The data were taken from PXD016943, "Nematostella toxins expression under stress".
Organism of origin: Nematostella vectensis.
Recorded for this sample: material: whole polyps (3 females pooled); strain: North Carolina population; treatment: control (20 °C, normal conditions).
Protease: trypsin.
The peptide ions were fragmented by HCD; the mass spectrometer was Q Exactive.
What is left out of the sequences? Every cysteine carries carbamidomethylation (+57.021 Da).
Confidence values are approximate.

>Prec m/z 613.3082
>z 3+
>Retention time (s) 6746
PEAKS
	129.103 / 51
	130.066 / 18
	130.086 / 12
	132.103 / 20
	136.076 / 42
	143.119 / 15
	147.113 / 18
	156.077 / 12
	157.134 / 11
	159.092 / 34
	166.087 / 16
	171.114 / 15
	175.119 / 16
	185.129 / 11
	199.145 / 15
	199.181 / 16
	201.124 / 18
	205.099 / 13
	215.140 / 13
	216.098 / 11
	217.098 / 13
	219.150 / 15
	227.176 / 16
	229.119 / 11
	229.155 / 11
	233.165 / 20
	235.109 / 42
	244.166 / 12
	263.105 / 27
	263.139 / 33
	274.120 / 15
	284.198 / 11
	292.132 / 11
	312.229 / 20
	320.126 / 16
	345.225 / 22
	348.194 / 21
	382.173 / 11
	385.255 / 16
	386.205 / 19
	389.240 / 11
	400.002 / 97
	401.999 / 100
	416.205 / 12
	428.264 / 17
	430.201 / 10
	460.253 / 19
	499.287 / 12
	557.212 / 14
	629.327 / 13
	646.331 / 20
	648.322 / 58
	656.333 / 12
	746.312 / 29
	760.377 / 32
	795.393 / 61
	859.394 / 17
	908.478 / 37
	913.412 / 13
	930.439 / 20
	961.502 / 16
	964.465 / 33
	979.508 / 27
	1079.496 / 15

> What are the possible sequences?
DWKDSNLALFGSDLEK
How sure: 99%

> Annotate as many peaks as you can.
129.103 = y1-H2O; 130.066 = y2-NH3^2+; 130.086 = y1-NH3; 147.113 = y1; 159.092 = W immonium; 274.120 = a2; 292.132 = internal FGS; 386.205 = internal SNLA; 389.240 = y3; 430.201 = b3; 648.322 = y6; 746.312 = b6; 760.377 = y14-NH3^2+; 795.393 = y7; 859.394 = b7; 908.478 = y8; 913.412 = b8-NH3; 930.439 = b8; 961.502 = y9-H2O; 979.508 = y9

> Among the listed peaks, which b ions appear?
b3, b6, b7 and b8.

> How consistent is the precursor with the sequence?
Expected m/z 613.3037; deviation +7.3 ppm.

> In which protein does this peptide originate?
Gelsolin-like domain-containing protein (NEMVEDRAFT_v1g98719, A7RZ87), residues 11 to 26 (shared; other genes: 1).

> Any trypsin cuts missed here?
n = 1; after K3.